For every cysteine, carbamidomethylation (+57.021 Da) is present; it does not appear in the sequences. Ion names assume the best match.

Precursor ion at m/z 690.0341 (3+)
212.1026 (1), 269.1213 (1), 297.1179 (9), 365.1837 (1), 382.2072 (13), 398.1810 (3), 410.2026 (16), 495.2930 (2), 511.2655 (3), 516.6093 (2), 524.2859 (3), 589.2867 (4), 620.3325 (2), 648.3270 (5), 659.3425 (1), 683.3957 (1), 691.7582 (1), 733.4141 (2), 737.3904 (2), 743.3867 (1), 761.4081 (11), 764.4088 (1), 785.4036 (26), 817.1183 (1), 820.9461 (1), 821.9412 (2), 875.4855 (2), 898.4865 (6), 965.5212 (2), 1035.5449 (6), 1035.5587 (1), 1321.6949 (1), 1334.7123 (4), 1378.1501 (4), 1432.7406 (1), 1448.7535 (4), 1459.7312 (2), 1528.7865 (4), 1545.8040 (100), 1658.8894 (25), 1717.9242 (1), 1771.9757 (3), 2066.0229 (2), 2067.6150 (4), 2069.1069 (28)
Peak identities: 589.2867 y5, 785.4036 y7, 898.4865 y8, 1035.5449 y9, 1334.7123 y11, 1448.7535 y12, 1545.8040 y13, 1658.8894 y14, 1771.9757 y15, 297.1179 b3, 410.2026 b4, 659.3425 y11-NH3 2+, 1528.7865 y13-NH3, 269.1213 a3, 382.2072 a4, 212.1026 int(PN), 398.1810 int(PNW), 511.2655 int(LPNW), 648.3270 int(PNWLH), 761.4081 int(PNWLHL)
Suggested sequence: [-18.0106]-ENALLPNWLHLPVGYHGR - leaning, 70%; or something else - doubtful, 30%

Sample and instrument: The sample derives from Mus musculus. Conditions of this sample: treatment: proximity-dependent biotinylation of Lima1 interactors; extract: anti-biotin antibody enrichment of biotinylated peptides. Digestion enzyme: trypsin. These spectra were measured on timsTOF Pro. Note that fragments of known charge are reported as if singly charged.